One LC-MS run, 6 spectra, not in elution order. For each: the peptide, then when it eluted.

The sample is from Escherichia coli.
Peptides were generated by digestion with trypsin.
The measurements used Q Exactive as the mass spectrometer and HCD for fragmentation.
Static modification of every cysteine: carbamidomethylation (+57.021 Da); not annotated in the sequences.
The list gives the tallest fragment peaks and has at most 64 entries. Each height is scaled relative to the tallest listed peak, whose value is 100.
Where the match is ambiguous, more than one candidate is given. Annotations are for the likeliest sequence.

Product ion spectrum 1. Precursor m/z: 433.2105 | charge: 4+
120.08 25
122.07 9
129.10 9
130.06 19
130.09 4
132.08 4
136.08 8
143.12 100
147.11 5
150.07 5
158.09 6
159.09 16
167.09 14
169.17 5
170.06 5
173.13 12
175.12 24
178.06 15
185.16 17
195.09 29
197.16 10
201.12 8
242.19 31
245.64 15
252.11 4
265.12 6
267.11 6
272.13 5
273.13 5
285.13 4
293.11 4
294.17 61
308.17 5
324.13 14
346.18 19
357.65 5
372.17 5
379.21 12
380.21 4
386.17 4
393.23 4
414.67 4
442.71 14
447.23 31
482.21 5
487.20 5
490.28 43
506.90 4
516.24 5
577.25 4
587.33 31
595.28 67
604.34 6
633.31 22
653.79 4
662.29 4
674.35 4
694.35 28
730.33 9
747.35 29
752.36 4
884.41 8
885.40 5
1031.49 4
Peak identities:
175.12	y1 +R
346.18	y3 +GN
447.23	y4 +T
633.31	y5 +W
747.35	y6 +N
884.41	y7 +H
442.71	y7^2+
1031.49	y8 +F
516.24	y8^2+
662.29	y10^2+ +EY
158.09	y1-NH3
272.13	y2-NH3
730.33	y6-NH3
185.16	a2
242.19	a3
308.17	internal-IGH
324.13	internal-GHE
487.20	internal-GHEY
120.08	imm(F)
136.08	imm(Y)
159.09	imm(W)
Proposed peptide: VIGHEYFHNWTGNR [almost certain, 99%]
RT (min): 32.4

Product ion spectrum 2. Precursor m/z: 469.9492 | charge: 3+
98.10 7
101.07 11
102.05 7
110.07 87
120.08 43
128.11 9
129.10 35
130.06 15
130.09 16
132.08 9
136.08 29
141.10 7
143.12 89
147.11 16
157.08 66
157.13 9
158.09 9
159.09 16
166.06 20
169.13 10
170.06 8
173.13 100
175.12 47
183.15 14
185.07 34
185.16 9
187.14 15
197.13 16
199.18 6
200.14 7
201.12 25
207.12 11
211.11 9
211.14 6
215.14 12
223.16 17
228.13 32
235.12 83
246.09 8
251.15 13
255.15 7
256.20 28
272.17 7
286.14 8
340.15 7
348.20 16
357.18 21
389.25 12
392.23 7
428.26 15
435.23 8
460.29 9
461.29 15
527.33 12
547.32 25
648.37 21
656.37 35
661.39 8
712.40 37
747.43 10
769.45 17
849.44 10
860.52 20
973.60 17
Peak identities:
175.12	y1 +R
389.25	y3 +TL
460.29	y4 +A
547.32	y5 +S
648.37	y6 +T
747.43	y7 +V
860.52	y8 +I
973.60	y9 +I
201.12	b2 +SI
435.23	b4 +PH
158.09	y1-NH3
173.13	a2
348.20	internal-IPH
461.29	internal-IPHI
110.07	imm(H)
Proposed peptide: SIPHIIVTSATLR [almost certain, 99%]
RT (min): 46.3

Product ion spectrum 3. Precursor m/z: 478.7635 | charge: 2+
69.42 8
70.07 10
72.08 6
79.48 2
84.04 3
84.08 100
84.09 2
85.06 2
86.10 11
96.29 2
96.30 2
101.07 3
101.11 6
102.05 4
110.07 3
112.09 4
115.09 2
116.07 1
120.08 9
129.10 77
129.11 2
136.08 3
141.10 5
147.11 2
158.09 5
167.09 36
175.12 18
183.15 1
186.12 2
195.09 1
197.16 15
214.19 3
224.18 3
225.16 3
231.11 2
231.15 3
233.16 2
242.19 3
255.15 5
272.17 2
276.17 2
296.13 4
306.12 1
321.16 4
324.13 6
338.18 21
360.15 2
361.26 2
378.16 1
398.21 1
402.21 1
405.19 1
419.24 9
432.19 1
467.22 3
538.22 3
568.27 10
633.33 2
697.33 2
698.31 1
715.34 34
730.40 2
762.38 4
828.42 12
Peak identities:
175.12	y1 +R
338.18	y2 +Y
467.22	y3 +E
568.27	y4 +T
715.34	y5 +F
828.42	y6 +I
242.19	b2 +KI
158.09	y1-NH3
321.16	y2-NH3
697.33	y5-H2O
698.31	y5-NH3
224.18	b2-H2O
225.16	b2-NH3
101.11	a1
214.19	a2
361.26	a3
360.15	internal-FTE-H2O
378.16	internal-FTE
84.04	imm(E-H2O)
84.08	imm(K-NH3)
86.10	imm(L/I)
102.05	imm(E)
112.09	imm(R-NH3)
120.08	imm(F)
136.08	imm(Y)
Proposed peptide: KIFTEYR [almost certain, 99%]
RT (min): 24.1

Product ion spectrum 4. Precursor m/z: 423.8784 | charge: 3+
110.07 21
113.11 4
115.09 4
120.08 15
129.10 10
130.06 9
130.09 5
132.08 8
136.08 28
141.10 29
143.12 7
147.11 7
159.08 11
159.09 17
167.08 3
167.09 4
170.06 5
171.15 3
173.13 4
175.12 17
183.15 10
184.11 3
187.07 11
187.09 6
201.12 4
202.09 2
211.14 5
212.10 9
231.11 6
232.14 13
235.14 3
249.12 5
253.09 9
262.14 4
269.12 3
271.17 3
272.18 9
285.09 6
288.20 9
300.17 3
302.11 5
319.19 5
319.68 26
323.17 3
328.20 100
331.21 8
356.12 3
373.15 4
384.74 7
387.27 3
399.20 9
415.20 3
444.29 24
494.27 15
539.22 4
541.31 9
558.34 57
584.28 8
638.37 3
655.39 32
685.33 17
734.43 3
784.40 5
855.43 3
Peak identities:
147.11	y1 +K
262.14	y2 +D
399.20	y3 +H
584.28	y5 +GQ
685.33	y6 +T
784.40	y7 +V
855.43	y8 +A
300.17	b2 +LW
415.20	b3 +D
129.10	y1-H2O
130.09	y1-NH3
272.18	a2
110.07	imm(H)
159.09	imm(W)
Proposed peptide: LWDAVTGQHDK [almost certain, 98%]
RT (min): 28.3

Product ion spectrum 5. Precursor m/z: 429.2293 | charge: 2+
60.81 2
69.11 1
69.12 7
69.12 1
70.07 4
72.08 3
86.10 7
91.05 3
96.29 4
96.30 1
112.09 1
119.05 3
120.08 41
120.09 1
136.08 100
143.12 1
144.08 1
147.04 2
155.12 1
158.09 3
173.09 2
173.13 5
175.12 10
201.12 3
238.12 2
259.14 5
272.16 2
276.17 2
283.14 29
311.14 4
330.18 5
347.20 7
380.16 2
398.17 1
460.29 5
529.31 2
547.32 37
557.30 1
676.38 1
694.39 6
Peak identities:
175.12	y1 +R
276.17	y2 +T
347.20	y3 +A
460.29	y4 +L
547.32	y5 +S
694.39	y6 +F
311.14	b2 +YF
398.17	b3 +S
158.09	y1-NH3
259.14	y2-NH3
330.18	y3-NH3
529.31	y5-H2O
380.16	b3-H2O
283.14	a2
173.09	internal-AT
173.13	internal-SL-CO
201.12	internal-SL
272.16	internal-SLA
86.10	imm(L/I)
112.09	imm(R-NH3)
120.08	imm(F)
136.08	imm(Y)
Proposed peptide: YFSLATR [almost certain, 99%]
RT (min): 34.6

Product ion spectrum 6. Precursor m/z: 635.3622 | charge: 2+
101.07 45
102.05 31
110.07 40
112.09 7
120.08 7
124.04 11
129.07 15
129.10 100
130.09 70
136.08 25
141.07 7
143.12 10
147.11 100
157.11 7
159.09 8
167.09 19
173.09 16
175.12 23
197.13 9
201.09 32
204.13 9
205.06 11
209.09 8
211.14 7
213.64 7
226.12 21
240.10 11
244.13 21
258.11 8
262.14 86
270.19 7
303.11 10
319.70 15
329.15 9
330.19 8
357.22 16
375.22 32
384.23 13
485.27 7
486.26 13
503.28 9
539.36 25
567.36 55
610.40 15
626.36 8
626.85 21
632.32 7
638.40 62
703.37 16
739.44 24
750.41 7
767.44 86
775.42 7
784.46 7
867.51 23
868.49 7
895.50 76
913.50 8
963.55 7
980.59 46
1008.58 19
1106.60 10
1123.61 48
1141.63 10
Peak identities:
147.11	y1 +K
262.14	y2 +D
375.22	y3 +L
503.28	y4 +Q
632.32	y5 +E
703.37	y6 +A
913.50	y8 +PI
357.22	b3 +RLS
567.36	b5 +PI
638.40	b6 +A
319.70	b6^2+
767.44	b7 +E
384.23	b7^2+
895.50	b8 +Q
1008.58	b9 +L
1123.61	b10 +D
129.10	y1-H2O
130.09	y1-NH3
244.13	y2-H2O
485.27	y4-H2O
486.26	y4-NH3
750.41	b7-NH3
539.36	a5
610.40	a6
739.44	a7
867.51	a8
980.59	a9
626.36	precursor-H2O^2+
626.85	precursor-NH3^2+
173.09	internal-AE-CO
201.09	internal-AE
211.14	internal-PI
240.10	internal-EQ-H2O
258.11	internal-EQ
329.15	internal-AEQ
101.07	imm(Q)
102.05	imm(E)
112.09	imm(R-NH3)
Proposed peptide: RLSPIAEQLDK [almost certain, 99%]
RT (min): 30.5